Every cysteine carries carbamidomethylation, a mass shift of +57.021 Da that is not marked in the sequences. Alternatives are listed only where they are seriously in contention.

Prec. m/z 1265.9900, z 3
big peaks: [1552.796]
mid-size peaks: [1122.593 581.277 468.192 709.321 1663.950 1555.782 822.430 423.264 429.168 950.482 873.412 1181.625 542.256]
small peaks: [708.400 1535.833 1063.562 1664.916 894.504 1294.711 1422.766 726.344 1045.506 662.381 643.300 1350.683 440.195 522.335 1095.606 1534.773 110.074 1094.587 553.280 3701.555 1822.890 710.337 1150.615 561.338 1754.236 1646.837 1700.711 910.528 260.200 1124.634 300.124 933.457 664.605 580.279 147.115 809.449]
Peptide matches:
* RILPDGTVDGTRDRSDQHIQLQLSAESVGEVYIK 90%
PTMs: none | Calculated monoisotopic mass: 3794.9551 Da | Mass error: -1.8 ppm | Bonds covered: 12 of 33 | Observed mass: 3794.948 Da | Order taken from the database: R1-R14, S15-Q20, A25-E26, S27-V28, G29-E30
Labelled peaks: 147.115 is y1, 260.200 is y2, 423.264 is y3, 522.335 is y4, 708.400 is y6, 894.504 is y8, 1094.587 is y10, 1181.625 is y11, 1294.711 is y12, 1422.766 is y13, 1535.833 is y14, 1122.593 is y20++, 933.457 is b17-NH3++, 468.192 is internal SDQH, 110.074 is imm. H

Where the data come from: The sample was taken from Homo sapiens. Fragmentation used: HCD.